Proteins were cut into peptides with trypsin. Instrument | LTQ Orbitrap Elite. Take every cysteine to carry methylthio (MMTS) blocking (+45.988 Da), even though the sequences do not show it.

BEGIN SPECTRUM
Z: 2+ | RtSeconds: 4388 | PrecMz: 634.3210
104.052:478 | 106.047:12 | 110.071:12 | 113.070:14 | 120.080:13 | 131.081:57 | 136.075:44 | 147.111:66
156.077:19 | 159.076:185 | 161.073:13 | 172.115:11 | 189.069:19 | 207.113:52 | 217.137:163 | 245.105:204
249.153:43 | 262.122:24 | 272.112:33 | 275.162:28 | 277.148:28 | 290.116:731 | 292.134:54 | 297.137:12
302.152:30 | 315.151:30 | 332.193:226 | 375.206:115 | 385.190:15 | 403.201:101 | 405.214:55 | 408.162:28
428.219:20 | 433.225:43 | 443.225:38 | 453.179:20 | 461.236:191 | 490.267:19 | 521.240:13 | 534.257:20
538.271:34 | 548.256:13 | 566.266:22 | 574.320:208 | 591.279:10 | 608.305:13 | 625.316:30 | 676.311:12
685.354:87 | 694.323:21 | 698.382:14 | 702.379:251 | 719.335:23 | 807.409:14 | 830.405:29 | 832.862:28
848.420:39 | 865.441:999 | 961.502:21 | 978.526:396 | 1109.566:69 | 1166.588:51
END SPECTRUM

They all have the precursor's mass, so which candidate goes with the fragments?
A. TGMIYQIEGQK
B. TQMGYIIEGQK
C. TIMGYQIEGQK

A; TGMIYQIEGQK.

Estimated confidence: 0.99
Annotated peaks: 104.052: immonium M; 131.081: a2; 136.075: immonium Y; 147.111: y1; 159.076: b2; 161.073: int. GM-CO; 189.069: int. GM; 262.122: a3; 290.116: b3; 302.152: int. GMI; 332.193: y3; 375.206: a4; 385.190: b4-H2O; 403.201: b4; 405.214: int. IYQ; 433.225: y7²⁺; 443.225: y4-H2O; 461.236: y4; 534.257: int. YQIE; 538.271: a5; 548.256: b5-H2O; 566.266: b5; 574.320: y5; 625.316: precursor-H2O²⁺; 676.311: b6-H2O; 685.354: y6-NH3; 694.323: b6; 702.379: y6; 807.409: b7; 848.420: y7-NH3; 865.441: y7; 961.502: y8-NH3; 978.526: y8; 1109.566: y9; 1166.588: y10